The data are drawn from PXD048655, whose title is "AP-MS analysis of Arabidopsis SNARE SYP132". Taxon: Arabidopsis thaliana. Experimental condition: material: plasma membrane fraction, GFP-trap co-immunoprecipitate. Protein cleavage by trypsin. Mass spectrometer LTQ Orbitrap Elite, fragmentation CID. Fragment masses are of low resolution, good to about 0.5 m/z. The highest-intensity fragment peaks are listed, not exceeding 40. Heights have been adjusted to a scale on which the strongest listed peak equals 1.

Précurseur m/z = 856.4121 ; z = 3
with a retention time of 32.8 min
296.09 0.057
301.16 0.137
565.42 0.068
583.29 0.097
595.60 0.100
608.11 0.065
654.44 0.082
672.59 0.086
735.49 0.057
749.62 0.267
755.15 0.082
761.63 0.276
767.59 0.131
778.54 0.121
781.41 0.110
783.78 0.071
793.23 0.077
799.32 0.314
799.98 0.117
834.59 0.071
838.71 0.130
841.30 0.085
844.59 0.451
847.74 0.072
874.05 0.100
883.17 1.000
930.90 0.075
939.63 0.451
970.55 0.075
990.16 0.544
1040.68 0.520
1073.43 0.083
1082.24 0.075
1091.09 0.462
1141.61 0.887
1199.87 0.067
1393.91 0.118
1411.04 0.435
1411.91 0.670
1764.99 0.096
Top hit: ATITTTTLPSHDETKTESTEFEK
Confidence in the match: high
Formula: C109H175N27O44 | Monoisotopic mass: 2566.2286 Da | Precursor error: -5.5 ppm | Matched intensity: 63% | Bonds covered: 11 of 22 | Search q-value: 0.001 | Measured neutral mass: 2566.214 Da | Order taken from the database: A1-I3, S10-E13, T16-E20, F21-K23
Peak assignments:
583.29  y15-H2O(3+) or y15-NH3(3+)
654.44  y17-H2O(3+)
672.59  b19(3+) or b7-H2O
735.49  b14(2+)
761.63  y20(3+)
793.23  y21-H2O(3+)
799.32  b15(2+) or y21(3+)
834.59  y14(2+)
841.30  b16-H2O(2+) or b16-NH3(2+)
874.05  y15-H2O(2+)
883.17  y15(2+)
939.63  y16(2+)
970.55  y8
990.16  y17(2+)
1040.68  y18(2+)
1073.43  b20(2+)
1082.24  y19-H2O(2+)
1091.09  y19(2+)
1141.61  y20(2+)
1199.87  y10
1764.99  y15